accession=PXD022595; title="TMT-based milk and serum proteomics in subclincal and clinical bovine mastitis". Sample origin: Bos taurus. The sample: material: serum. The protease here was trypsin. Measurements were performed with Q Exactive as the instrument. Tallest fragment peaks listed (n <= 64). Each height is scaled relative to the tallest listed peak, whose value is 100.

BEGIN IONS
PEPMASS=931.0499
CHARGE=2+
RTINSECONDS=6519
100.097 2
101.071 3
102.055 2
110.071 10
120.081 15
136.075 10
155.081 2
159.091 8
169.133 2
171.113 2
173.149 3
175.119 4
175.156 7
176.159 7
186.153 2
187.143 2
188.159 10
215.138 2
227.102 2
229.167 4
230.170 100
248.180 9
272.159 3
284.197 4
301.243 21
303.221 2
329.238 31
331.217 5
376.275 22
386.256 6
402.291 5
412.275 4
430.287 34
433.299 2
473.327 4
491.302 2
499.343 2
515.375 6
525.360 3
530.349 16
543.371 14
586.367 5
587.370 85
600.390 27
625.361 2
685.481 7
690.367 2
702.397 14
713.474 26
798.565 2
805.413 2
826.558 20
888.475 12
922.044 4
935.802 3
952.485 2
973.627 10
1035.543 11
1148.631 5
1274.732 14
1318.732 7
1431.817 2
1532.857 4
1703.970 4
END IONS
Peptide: (+229.16)-VTIGLLFWDGPGK(+229.16), 99%
Mass error: -3.4 ppm
Cleavages seen: 12 of 12
Taxon: Bos taurus
Neutral mass: 1860.085 Da
Stretches of unproven order: none
Explained peaks: 120.081 immonium F, 155.081 int GP, 159.091 immonium W, 171.113 int IG, 187.143 int TI-CO, 215.138 int TI, 230.170 cleaved tag, 272.159 int TIG, 284.197 int IGL, 301.243 a(1), 329.238 b(1), 376.275 y(1), 402.291 a(2), 412.275 b(2)-H2O, 430.287 b(2), 433.299 y(2), 515.375 a(3), 525.360 b(3)-H2O, 530.349 y(3), 543.371 b(3), 587.370 y(4), 600.390 b(4), 685.481 a(5), 702.397 y(5), 713.474 b(5), 798.565 a(6), 826.558 b(6), 888.475 y(6), 922.044 p-H2O++, 973.627 b(7), 1035.543 y(7), 1148.631 y(8), 1274.732 b(9), 1318.732 y(10), 1431.817 y(11), 1532.857 y(12)